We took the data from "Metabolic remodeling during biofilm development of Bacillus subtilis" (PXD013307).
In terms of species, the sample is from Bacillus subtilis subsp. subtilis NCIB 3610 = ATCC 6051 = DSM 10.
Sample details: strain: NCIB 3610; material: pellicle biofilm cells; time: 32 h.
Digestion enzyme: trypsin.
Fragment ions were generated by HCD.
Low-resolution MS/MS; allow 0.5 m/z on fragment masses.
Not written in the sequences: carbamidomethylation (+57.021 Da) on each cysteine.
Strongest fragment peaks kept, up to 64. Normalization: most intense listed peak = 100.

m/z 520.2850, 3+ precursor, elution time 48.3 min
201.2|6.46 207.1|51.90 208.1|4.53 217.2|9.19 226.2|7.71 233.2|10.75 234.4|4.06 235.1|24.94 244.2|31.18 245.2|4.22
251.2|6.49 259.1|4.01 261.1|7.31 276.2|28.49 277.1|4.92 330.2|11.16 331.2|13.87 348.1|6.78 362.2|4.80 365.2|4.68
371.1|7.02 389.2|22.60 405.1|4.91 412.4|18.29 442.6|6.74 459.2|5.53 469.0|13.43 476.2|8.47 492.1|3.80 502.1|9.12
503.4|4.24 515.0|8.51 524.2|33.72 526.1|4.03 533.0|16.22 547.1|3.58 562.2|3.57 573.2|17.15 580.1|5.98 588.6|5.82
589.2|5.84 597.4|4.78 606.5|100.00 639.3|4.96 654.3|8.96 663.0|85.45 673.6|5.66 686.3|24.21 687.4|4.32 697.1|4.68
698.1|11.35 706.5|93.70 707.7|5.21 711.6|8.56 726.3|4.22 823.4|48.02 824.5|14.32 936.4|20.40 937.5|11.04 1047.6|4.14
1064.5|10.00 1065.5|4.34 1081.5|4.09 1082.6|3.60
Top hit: FSLFQIHLNQSPK
Estimated probability: 99%
PTMs: none | Elemental formula: C73H111N19O19 | Theoretical neutral mass: 1557.8304 Da | Share of listed intensity explained: 69% | Bonds covered: 11 of 12 | Protein's organism: Bacillus subtilis | Order taken from the database: P12-K13
Matched peaks:
| m/z | ion |
|---|---|
| 606.5 | y10^2 |
| 706.5 | y12^2 |
| 663.0 | y11^2 |
| 207.1 | a2 |
| 823.4 | y7 |
| 244.2 | y2 |
| 235.1 | b2 |
| 686.3 | y6 |
| 936.4 | y8 |
| 412.4 | y7^2 |
| 573.2 | y5 |
| 533.0 | y9^2 |
| 824.5 | y7 13C |
| 331.2 | y3 |
| 469.0 | y8^2 |
| 698.1 | b12-H2O^2 or y12-NH3^2 |
| 330.2 | b3-H2O |
| 937.5 | y8 13C |
| 1064.5 | y9 |
| 654.3 | y11-NH3^2 or y11-H2O^2 |
| 226.2 | y2-H2O |
| 348.1 | b3 |
| 459.2 | y4 |
| 1065.5 | y9 13C |
| 687.4 | y6 13C |